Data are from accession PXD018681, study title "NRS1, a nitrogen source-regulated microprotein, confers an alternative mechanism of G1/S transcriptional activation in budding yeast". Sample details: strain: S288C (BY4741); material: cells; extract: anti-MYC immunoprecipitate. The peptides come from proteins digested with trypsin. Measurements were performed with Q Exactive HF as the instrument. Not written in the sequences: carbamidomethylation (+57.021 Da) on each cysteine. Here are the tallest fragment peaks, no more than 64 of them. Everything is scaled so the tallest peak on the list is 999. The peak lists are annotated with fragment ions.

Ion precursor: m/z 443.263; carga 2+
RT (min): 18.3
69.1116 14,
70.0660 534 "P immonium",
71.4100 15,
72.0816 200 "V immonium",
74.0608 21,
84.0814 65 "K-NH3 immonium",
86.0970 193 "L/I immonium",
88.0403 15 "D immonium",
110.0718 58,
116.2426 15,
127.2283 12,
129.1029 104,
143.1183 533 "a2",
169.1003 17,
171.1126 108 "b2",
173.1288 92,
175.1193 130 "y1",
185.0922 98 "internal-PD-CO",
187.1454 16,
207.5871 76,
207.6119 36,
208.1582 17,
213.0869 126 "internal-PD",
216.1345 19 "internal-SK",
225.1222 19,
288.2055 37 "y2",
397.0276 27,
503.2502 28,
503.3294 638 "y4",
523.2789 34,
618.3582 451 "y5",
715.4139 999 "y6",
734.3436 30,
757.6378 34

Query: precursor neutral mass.
(m/z − 1.00728) × 2 = 884.511 Da.

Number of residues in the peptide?
The peptide has 8 residues.

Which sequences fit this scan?
AVPDSKIR [firm, 98%]

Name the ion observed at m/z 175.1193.
The peak at m/z 175.1193 is the ion y1, which here means the last residue (R), charge 1+.